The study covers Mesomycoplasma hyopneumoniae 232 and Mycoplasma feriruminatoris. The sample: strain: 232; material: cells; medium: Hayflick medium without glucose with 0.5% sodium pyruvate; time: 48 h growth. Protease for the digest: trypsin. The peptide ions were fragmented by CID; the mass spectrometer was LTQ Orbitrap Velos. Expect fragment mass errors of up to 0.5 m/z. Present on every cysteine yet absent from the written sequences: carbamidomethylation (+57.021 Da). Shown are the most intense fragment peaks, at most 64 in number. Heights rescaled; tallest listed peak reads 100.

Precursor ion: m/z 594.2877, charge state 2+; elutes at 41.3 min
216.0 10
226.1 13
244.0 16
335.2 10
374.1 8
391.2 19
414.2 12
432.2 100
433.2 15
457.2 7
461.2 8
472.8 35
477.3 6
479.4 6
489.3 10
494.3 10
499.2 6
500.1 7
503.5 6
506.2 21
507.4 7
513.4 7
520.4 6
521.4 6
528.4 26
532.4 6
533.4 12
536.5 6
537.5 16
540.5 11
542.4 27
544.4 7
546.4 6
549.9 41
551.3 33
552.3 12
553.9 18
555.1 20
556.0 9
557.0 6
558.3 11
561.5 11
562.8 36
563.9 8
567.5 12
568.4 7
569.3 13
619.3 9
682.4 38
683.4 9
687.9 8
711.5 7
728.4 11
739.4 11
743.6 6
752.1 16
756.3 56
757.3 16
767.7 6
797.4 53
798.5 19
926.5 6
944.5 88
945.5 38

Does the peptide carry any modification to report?
No modifications to list.

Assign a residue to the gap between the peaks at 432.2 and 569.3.
Spacing 137.1 -> histidine (H), residue mass 137.1.

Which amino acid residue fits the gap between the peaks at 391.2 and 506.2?
Gap: 115.0 | Match: aspartate (D) | Residue mass: 115.0

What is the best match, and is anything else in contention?
NEFDIHPSTK (prob. 99%)

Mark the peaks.
216.0 a2
226.1 b2-H2O
244.0 b2
335.2 y3
374.1 b3-NH3
391.2 b3
414.2 y4-H2O
432.2 y4
433.2 y4 13C
472.8 y8++
506.2 b4
507.4 b4 13C
537.5 y9++
569.3 y5
619.3 b5
682.4 y6
683.4 y6 13C
728.4 a6
756.3 b6
757.3 b6 13C
797.4 y7
798.5 y7 13C
926.5 y8-H2O
944.5 y8
945.5 y8 13C

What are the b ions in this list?
b2, b3, b4, b5 and b6.